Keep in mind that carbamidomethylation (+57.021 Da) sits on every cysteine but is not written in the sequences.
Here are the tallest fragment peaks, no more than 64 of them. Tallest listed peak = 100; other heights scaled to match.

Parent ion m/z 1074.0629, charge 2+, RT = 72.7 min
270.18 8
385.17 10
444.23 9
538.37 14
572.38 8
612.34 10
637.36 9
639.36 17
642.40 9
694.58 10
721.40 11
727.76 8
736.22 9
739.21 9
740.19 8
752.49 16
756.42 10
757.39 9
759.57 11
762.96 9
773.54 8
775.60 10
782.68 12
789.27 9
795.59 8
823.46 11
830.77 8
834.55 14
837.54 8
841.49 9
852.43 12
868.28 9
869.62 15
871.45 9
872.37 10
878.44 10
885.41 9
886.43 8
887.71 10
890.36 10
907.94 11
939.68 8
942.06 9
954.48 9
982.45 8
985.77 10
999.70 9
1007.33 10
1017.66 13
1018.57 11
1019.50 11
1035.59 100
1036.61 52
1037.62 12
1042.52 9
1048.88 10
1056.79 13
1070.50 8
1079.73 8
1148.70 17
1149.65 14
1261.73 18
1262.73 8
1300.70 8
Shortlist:
#1 LSNEQSNLLIPWLTNYNK (99%)
Modified residues: none | Formula: C97H151N25O30 | Backbone bonds with an ion: 9 of 17 | Organism: Trypanosoma brucei | Precursor neutral mass: 2146.111 Da
Peak annotations:
ion	m/z
y4	538.37
y5	639.36
y6	752.49
y8	1035.59
y9	1148.70
y10	1261.73
b4	444.23
b5	572.38
b7	773.54
b9	999.70
b6-NH3	642.40
b7-NH3	756.42
y17²⁺ or y8-H2O	1017.66
y8 isotope	1036.61
y9 isotope	1149.65
y10 isotope	1262.73

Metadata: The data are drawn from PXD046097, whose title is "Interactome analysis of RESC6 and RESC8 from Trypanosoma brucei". Derived from Trypanosoma brucei. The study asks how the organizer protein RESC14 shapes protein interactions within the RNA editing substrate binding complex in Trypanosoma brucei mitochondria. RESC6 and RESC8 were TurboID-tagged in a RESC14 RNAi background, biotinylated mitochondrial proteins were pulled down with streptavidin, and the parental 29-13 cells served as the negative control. Conditions of this sample: strain: procyclic form 29-13; material: mitochondrial extract; extract: streptavidin pulldown of biotinylated proteins; genotype: RESC6-TurboID, RESC14 RNAi. The protease here was trypsin. The mass spectrometer used was Orbitrap Fusion Lumos, with HCD as the fragmentation method. Low-resolution MS/MS; allow 0.5 m/z on fragment masses.